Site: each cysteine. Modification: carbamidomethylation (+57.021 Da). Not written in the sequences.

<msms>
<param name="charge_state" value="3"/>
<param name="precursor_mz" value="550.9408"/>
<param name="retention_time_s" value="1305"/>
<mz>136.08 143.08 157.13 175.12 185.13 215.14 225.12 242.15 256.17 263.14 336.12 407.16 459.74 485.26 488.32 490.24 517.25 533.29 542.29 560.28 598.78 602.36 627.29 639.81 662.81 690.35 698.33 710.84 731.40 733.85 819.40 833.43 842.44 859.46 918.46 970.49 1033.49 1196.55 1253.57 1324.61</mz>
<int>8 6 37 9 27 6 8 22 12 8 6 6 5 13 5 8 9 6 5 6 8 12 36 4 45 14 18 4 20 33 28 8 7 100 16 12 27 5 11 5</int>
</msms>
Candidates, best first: no peptide assigned
Measured neutral mass: 1649.801 Da

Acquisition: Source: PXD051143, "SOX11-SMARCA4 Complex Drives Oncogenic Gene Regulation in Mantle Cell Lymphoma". The sample derives from Homo sapiens. Sample conditions: strain: JVM2; material: nuclear protein extract; genotype: BioID2-SOX11 fusion; treatment: doxycycline 0.1 ug/mL and biotin 50 uM; time: 24 h; extract: streptavidin pull-down of biotinylated proteins. Proteins were digested with trypsin. The instrument in this experiment was Orbitrap Fusion Lumos; ions were fragmented by HCD.